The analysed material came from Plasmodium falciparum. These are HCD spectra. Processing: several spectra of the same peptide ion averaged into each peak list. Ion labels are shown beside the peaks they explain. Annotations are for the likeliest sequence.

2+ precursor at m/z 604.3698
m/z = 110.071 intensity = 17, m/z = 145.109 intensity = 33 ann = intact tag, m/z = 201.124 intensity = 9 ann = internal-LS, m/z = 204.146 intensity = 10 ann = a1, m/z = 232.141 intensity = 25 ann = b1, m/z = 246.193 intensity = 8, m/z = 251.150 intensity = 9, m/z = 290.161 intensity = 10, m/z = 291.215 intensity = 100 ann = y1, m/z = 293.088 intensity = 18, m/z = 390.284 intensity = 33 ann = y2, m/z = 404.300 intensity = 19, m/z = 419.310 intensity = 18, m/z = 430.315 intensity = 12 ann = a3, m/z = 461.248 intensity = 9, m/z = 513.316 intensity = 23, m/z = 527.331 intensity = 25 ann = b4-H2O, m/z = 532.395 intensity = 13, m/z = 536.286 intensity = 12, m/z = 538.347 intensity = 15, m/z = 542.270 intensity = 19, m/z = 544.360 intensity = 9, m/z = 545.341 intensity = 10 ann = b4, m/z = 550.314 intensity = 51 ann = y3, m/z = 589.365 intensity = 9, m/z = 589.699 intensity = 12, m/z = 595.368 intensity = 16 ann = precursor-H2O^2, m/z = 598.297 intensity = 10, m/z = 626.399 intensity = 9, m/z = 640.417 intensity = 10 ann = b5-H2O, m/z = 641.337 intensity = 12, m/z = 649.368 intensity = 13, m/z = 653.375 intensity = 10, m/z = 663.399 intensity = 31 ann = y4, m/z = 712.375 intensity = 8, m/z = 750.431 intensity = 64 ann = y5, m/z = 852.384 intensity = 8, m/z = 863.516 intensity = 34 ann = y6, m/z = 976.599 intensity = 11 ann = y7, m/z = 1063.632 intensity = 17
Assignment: (itraq4)-SILSLC(cam)VK(itraq4)
Assignment confidence: 99%
Mods: an iTRAQ 4-plex tag on the N-terminus, carbamidomethylation on C6 and an iTRAQ 4-plex tag on K8 | Molecular formula: C48[13C]6H98N12[15N]2O14S | Explained intensity: 61% | Bond coverage: 7 of 7